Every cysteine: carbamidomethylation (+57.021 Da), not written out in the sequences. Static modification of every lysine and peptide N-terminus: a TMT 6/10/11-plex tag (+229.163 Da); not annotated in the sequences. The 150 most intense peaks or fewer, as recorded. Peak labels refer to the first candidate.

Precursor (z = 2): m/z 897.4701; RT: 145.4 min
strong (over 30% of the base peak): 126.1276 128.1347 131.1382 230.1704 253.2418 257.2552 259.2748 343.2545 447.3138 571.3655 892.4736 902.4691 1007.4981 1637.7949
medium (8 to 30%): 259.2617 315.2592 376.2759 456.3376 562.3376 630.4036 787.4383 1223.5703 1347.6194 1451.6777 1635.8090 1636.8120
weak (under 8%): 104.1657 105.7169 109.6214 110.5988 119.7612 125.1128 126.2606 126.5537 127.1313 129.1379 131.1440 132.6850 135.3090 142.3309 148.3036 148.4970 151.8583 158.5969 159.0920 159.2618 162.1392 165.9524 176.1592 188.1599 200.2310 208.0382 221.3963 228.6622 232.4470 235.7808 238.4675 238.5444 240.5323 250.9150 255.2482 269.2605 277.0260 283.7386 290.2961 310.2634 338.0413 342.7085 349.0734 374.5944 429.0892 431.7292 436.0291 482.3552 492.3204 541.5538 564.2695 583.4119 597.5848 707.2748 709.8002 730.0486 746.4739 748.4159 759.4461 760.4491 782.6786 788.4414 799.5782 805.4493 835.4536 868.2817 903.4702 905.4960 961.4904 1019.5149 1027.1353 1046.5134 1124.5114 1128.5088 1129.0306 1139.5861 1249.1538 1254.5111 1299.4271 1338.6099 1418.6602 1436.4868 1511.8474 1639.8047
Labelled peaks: 126.1276 tag reporter; 127.1313 tag reporter; 128.1347 tag reporter; 129.1379 tag reporter; 131.1382 tag reporter; 131.1440 tag reporter; 159.0920 imm W; 230.1704 intact tag; 315.2592 a1; 343.2545 b1; 376.2759 y1; 447.3138 y2; 456.3376 b2; 562.3376 y3; 571.3655 b3; 748.4159 y4; 759.4461 a5; 760.4491 a5 iso1; 787.4383 b5; 788.4414 b5 iso1; 835.4536 y5; 892.4736 y6; 902.4691 b6; 903.4702 b6 iso1; 1007.4981 y7; 1046.5134 b8; 1223.5703 y9; 1338.6099 y10; 1347.6194 b10; 1418.6602 b11; 1451.6777 y11
Plausible peptides:
1) LLDSEN(deam)GSWDAK, 99%
Modified residues: deamidation on N6 | Elemental formula: C73[13C]8H126N16[15N]2O27 | Calculated mass: 1792.9249 Da | Mass error: +0.4 ppm | Source protein: Uncharacterized protein (MGAL_10B083560, A0A8B6CHE2) | Residues: 89-100 | Observed mass: 1792.926 Da

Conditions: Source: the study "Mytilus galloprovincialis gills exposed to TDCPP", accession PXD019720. Species sampled: Mytilus galloprovincialis. The sample: run type: fraction series; material: gills; mixed conditions: control, solvent control (acetone) and TDCPP 10 µg/L at 7 and 28 days; extract: high pH reversed-phase peptide fraction; fraction: fraction 3. Proteolytic enzyme: trypsin. Acquired on LTQ Orbitrap Elite.